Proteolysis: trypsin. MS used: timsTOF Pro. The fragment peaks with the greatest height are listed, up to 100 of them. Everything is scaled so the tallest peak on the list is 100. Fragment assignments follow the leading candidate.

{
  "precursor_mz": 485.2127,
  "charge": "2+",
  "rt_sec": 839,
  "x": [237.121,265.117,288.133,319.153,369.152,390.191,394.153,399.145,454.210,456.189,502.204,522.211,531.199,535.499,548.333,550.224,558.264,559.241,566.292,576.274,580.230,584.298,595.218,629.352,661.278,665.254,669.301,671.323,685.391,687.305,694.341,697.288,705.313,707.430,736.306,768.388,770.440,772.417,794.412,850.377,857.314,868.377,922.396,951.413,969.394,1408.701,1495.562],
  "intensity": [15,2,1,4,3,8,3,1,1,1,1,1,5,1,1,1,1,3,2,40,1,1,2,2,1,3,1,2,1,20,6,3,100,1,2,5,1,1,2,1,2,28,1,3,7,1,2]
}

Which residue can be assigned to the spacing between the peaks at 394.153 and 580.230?
gap=186.077; residue=tryptophan (W); residue mass=186.079

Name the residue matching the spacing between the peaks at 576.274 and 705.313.
The observed gap, 129.039, agrees with the residue mass of glutamate (E), 129.043.

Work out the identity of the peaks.
y3 319.153, y4 390.191, y5 576.274, y6 705.313, y7 868.377, b2 265.117, b3 394.153, b4 580.230, y5-H2O 558.264, y5-NH3 559.241, y6-H2O 687.305, y7-H2O 850.377, a2 237.121, internal YEWA 550.224

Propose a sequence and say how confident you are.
{"TYEWADGK": "secure"}

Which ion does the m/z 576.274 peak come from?
The ion observed at m/z 576.274 is y5. It represents the last 5 residues (WADGK), charge 1+.